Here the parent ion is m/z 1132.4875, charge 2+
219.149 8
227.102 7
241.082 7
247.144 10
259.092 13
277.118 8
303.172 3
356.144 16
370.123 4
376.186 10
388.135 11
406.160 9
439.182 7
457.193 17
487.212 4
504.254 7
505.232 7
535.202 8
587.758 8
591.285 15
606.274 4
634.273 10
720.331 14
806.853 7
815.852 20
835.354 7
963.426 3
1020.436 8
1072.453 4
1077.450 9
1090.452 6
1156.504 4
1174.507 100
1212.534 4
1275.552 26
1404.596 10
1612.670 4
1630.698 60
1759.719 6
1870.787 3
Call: VFEEEPEETPGGQDESSNQR
How sure: 99%
Modified residues: none | Formula: C92H138N26O41 | Calculated mass: 2262.9513 Da | Error: +4.0 ppm | Matched intensity: 98% | Bond coverage: 15 of 19 | From protein: Rho GTPase-activating protein 45 (ARHGAP45, Q92619) | Protein's organism: Homo sapiens | Precursor neutral mass: 2262.960 Da | Residues whose order the peaks leave open: V1-F2, P6-E7, S17-N18, Q19-R20
Labelled peaks: 1174.507 is y11, 1630.698 is y15, 1275.552 is y12, 815.852 is y15 2+, 457.193 is internal PEET, 356.144 is internal EEP, 591.285 is y5, 720.331 is y6, 259.092 is internal EE, 388.135 is internal EEE, 634.273 is b5, 376.186 is b3, 1404.596 is y13, 247.144 is b2, 1077.450 is y10, 406.160 is internal FEE, 219.149 is a2, 587.758 is y11 2+, 1020.436 is y9, 535.202 is internal FEEE, 277.118 is internal FE, 241.082 is internal EE-H2O, 227.102 is internal EP, 504.254 is y4, 505.232 is b4, 835.354 is y7, 806.853 is y15-H2O 2+, 1090.452 is b9, 1759.719 is y16, 370.123 is internal EEE-H2O, 606.274 is a5, 1156.504 is y11-H2O, 1072.453 is b9-H2O, 1612.670 is y15-H2O, 487.212 is b4-H2O, 963.426 is y8, 1870.787 is y17-H2O, 303.172 is y2

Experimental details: Source organism: Homo sapiens. Experimental condition: material: peripheral blood mononuclear cell nuclear extract; treatment: none (nuclear proteome); extract: nuclear extract, FASP digest; method: label-free, SAX fractionation; fraction: SAX pH 3. Fragmentation mode: HCD.